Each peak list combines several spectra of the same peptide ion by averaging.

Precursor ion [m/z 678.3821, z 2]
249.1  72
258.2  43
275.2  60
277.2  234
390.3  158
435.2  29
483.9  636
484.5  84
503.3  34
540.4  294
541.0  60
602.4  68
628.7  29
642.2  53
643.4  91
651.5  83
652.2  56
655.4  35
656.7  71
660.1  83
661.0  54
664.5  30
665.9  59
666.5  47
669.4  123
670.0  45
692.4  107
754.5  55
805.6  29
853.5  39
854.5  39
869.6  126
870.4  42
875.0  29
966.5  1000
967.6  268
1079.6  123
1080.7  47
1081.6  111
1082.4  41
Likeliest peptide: FELPPGLVIDQK (firm, 99%)
Molecular formula: C64H102N14O18
Theoretical neutral mass: 1354.7497 Da
Cleavages seen: 6 of 11
Protein: Pre-mRNA-splicing factor brr2 (brr2, Q9UT24)
Location: 1938-1949
Order not shown by the fragments: F1-E2, P5-L7, I9-D10, Q11-K12
Fragment assignments:
ion	m/z
a2	249.1
y2-NH3	258.2
y2	275.2
b2	277.2
y3 or b3	390.3
y9++	483.9
y4	503.3
y10++	540.4
y5	602.4
precursor-H2O++	669.4
b8	853.5
y8	869.6
y8 13C	870.4
y9	966.5
y9 13C	967.6
y10	1079.6
y10 13C	1080.7
b10	1081.6
b10 13C	1082.4

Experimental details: Sample source (organism): Schizosaccharomyces pombe. MS2 fragmentation method: CID. MS2 resolution: low (0.5 m/z tolerance).